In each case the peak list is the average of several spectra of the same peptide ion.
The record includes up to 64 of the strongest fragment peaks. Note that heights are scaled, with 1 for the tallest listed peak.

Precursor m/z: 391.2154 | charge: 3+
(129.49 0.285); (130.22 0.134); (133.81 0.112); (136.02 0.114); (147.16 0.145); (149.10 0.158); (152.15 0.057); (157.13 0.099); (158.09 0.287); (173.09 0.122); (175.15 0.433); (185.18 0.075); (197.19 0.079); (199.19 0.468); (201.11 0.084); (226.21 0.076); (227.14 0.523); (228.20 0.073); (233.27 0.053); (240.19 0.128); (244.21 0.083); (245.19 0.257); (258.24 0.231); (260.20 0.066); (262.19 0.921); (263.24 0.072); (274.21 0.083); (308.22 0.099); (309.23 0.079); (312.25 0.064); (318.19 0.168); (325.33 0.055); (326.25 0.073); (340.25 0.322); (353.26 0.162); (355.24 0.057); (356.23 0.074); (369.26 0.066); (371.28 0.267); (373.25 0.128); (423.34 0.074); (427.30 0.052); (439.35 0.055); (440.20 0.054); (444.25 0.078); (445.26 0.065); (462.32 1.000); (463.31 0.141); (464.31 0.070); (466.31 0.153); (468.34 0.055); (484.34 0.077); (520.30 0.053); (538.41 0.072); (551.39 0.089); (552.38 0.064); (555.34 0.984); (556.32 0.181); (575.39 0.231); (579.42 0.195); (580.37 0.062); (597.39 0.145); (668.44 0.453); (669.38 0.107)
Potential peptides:
* EKPELLAESR: 0.99
Molecular formula: C50H86N14O18
Peak identities: {"y(1)-H2O": 157.13, "y(1)": 175.15, "b(2)-H2O": 240.19, "y(2)-H2O": 244.21, "y(2)-NH3": 245.19, "b(2)": 258.24, "y(2)": 262.19, "b(3)": 355.24, "y(3)-H2O": 373.25, "y(4)-H2O": 444.25, "y(4)": 462.32, "y(4) isotope": 463.31, "b(4)-H2O": 466.31, "b(4)": 484.34, "y(5)": 575.39, "b(5)": 597.39}

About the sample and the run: The sample was taken from Zea mays. Fragmentation mode: HCD. Fragment masses are of low resolution, good to about 0.5 m/z.